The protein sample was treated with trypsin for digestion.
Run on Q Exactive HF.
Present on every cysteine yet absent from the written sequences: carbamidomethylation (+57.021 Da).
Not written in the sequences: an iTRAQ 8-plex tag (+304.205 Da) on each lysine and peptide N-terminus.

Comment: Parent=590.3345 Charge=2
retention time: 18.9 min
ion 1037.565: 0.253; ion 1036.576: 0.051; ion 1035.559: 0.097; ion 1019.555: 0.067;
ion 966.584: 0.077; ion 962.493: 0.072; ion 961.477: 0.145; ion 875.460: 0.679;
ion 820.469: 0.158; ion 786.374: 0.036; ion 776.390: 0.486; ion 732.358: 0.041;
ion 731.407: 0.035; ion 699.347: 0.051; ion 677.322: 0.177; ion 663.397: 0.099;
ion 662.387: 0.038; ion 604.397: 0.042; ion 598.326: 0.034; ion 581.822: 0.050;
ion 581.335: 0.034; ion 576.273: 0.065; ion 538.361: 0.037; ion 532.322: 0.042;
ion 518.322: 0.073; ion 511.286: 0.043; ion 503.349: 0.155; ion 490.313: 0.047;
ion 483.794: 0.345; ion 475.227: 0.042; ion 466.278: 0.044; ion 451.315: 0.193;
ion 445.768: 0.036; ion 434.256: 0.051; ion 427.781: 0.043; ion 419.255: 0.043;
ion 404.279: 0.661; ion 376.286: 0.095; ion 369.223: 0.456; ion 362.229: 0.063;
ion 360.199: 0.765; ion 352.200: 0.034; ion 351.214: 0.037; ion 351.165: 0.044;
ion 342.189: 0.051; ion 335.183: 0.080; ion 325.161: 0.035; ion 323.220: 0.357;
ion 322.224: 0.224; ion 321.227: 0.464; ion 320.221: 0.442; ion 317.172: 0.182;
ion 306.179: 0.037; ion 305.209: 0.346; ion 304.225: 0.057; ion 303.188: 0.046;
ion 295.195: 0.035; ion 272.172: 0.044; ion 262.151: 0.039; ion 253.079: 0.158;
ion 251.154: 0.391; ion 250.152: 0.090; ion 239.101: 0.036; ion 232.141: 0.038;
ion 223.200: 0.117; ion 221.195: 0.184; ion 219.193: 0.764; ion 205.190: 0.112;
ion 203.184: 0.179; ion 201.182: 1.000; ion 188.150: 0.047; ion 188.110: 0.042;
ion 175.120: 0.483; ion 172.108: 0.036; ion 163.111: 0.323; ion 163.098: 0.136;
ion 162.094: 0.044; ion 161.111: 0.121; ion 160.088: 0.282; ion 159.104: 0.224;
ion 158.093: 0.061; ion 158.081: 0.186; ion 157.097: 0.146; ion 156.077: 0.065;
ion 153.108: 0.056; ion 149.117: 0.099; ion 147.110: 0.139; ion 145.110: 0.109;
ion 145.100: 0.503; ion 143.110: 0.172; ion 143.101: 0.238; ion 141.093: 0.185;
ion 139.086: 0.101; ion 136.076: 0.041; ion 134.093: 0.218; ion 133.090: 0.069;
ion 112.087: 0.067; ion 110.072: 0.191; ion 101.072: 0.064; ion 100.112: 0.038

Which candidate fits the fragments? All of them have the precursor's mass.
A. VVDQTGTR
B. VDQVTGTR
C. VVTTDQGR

C, that is, VVTTDQGR. Matched b and y ions stand at 5 for A, 3 for B and 11 for C.

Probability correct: 99%
Fragment annotation:
360.199  y3
404.279  b1
776.390  y7
175.120  y1
677.322  y6
820.469  b5
503.349  b2
376.286  a1
112.087  R-NH3 immonium
576.273  y5
101.072  Q immonium
158.093  y1-NH3
342.189  y3-H2O
581.822  p-NH3++
475.227  y4
604.397  b3
232.141  y2
581.335  p-H2O++